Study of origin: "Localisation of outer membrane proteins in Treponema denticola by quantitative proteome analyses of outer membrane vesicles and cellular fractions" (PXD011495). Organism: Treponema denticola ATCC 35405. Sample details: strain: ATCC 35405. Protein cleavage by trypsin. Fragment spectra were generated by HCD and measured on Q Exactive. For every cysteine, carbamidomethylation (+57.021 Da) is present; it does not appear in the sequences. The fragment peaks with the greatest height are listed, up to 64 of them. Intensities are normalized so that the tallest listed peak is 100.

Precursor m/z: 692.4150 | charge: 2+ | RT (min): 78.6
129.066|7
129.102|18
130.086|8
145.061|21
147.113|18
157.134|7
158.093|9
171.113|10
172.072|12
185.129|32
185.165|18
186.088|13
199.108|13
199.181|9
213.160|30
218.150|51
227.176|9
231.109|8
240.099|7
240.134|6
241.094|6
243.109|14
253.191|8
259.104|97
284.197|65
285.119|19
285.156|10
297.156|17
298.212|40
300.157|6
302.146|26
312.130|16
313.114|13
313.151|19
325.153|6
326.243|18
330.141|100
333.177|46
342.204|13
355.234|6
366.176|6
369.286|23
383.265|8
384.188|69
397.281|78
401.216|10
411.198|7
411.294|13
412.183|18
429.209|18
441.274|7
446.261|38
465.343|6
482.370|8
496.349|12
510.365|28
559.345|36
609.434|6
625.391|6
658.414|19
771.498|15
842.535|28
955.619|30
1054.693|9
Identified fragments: 129.102 -> y_1-H2O; 130.086 -> y_1-NH3; 145.061 -> b_2; 147.113 -> y_1; 157.134 -> int IA-CO; 158.093 -> int NA-CO; 171.113 -> int AV; 172.072 -> int GN; 185.129 -> int IA; 185.165 -> int VI-CO; 186.088 -> int NA; 199.181 -> int LI-CO; 213.160 -> int VI; 218.150 -> y_2; 227.176 -> int LI; 231.109 -> a_3; 241.094 -> b_3-H2O; 243.109 -> int GNA; 259.104 -> b_3; 284.197 -> int AVI; 285.156 -> int NAV; 298.212 -> int IAL; 300.157 -> int IDA; 302.146 -> a_4; 312.130 -> b_4-H2O; 313.114 -> b_4-NH3; 326.243 -> int LVL; 330.141 -> b_4; 333.177 -> y_3; 342.204 -> int LID; 355.234 -> int AVIA; 397.281 -> int VIAL; 401.216 -> a_5; 411.198 -> b_5-H2O; 412.183 -> b_5-NH3; 429.209 -> b_5; 441.274 -> int VLID; 446.261 -> y_4; 559.345 -> y_5; 658.414 -> y_6; 771.498 -> y_7; 842.535 -> y_8; 955.619 -> y_9; 1054.693 -> y_10
Best hit: SGNAVIALVLIDAK
How sure: very high, 99%
PTMs: none
Theoretical neutral mass: 1382.8133 Da
Precursor error: +1.5 ppm
Explained intensity: 79%
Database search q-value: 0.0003
Source protein: Antigen, putative (TDE_2699, Q73J77)
Position in protein: 447-460
Precursor neutral mass: 1382.815 Da
Residues whose order the peaks leave open: S1-G2